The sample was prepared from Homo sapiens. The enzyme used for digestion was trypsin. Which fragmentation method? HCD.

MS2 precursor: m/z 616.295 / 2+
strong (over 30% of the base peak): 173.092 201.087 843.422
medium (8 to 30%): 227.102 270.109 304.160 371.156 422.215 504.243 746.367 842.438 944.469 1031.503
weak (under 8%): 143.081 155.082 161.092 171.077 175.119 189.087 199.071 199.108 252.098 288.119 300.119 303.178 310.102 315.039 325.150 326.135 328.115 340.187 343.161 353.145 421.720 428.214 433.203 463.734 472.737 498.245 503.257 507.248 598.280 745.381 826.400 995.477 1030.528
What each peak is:
  161.092 internal-ST-CO
  171.077 internal-ST-H2O
  173.092 a2
  175.119 y1
  189.087 internal-ST
  199.108 internal-TP
  201.087 b2
  227.102 internal-PE
  270.109 b3-H2O
  288.119 b3
  304.160 y2
  340.187 internal-PEI
  371.156 b4-H2O
  422.215 y7++
  433.203 y3
  463.734 y8-H2O++
  472.737 y8++
  504.243 y4
  507.248 y9-H2O++
  746.367 y6
  826.400 y7-NH3
  843.422 y7
  944.469 y8
  1031.503 y9
Matches: {"AESTPEIAEQ[Deamidated]R": 0.99}
PTMs: deamidation on Q10 | Chemical formula: C50H82N14O22 | Monoisotopic mass: 1230.5728 Da | Intensity explained: 81% | Cleavages seen: 8 of 10